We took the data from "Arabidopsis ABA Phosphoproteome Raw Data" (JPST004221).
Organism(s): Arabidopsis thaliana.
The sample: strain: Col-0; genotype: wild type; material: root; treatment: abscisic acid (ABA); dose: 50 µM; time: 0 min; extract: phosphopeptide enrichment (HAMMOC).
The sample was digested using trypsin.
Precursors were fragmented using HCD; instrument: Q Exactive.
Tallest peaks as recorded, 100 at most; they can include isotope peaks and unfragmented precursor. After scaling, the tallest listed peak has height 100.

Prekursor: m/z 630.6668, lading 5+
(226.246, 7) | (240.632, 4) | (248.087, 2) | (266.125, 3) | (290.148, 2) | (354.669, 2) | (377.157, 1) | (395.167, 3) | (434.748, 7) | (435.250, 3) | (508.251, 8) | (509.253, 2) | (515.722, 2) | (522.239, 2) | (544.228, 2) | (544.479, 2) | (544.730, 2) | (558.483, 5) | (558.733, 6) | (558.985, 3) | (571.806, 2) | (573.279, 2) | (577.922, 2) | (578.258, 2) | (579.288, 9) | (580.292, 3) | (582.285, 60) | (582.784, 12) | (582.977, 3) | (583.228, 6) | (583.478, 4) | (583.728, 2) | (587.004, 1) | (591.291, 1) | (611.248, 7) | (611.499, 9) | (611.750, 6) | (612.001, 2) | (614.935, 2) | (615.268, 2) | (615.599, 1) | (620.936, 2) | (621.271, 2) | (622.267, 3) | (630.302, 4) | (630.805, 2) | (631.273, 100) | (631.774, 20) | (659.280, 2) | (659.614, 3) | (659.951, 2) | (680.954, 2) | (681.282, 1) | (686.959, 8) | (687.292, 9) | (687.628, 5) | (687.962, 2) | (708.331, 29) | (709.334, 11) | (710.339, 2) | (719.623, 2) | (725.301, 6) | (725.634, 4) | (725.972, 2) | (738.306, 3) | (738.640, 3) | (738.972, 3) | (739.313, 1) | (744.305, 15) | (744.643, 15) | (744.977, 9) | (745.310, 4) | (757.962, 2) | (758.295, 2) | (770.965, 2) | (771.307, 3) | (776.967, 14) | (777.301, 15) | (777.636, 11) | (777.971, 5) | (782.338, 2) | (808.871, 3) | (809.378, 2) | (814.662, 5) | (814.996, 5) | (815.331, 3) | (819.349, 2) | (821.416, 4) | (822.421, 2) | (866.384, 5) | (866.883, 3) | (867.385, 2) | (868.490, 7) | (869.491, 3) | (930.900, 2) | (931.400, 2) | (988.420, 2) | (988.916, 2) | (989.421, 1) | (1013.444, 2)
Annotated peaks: 868.490 [y7]; 434.748 [y7(2+)]; 571.806 [y9(2+) +HH]; 808.871 [y13(2+)]; 866.384 [y14(2+) +D]; 577.922 [y14(3+)]; 930.900 [y15(2+) +E]; 620.936 [y15(3+)]; 988.420 [y16(2+) +D]; 659.280 [y16(3+)]; 719.623 [y17(3+) +T[Phospho]]; 757.962 [y18(3+) +D]; 776.967 [y19(3+) +G]; 814.662 [y20(3+) +I]; 266.125 [b2 +HQ]; 395.167 [b3 +E]; 508.251 [b4 +I]; 579.288 [b5 +A]; 290.148 [b5(2+)]; 708.331 [b6 +E]; 354.669 [b6(2+)]; 821.416 [b7 +I]; 377.157 [b3-H2O]; 435.250 [y7(2+) M+1]; 509.253 [b4 M+1]; 578.258 [y14(3+) M+1]; 580.292 [b5 M+1]; 621.271 [y15(3+) M+1]; 659.614 [y16(3+) M+1]; 659.951 [y16(3+) M+2]; 709.334 [b6 M+1]; 710.339 [b6 M+2]; 758.295 [y18(3+) M+1]; 777.301 [y19(3+) M+1]; 777.636 [y19(3+) M+2]; 777.971 [y19(3+) M+3]; 809.378 [y13(2+) M+1]; 814.996 [y20(3+) M+1]; 815.331 [y20(3+) M+2]; 822.421 [b7 M+1]; 866.883 [y14(2+) M+1]; 867.385 [y14(2+) M+2]; 869.491 [y7 M+1]; 931.400 [y15(2+) M+1]; 988.916 [y16(2+) M+1]; 989.421 [y16(2+) M+2]
Proposed peptide: HQEIAEIGDT[Phospho]DEDEDDDHHPPEELKR (confidence 0.99)
Formula: C126H190N37O56P
Theoretical neutral mass: 3148.2895 Da
Precursor mass error: +2.6 ppm
Bonds covered: 14 of 25
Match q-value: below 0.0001
Neutral mass: 3148.298 Da
Residues whose order the peaks leave open: H1-Q2, E14-D17, P20-R26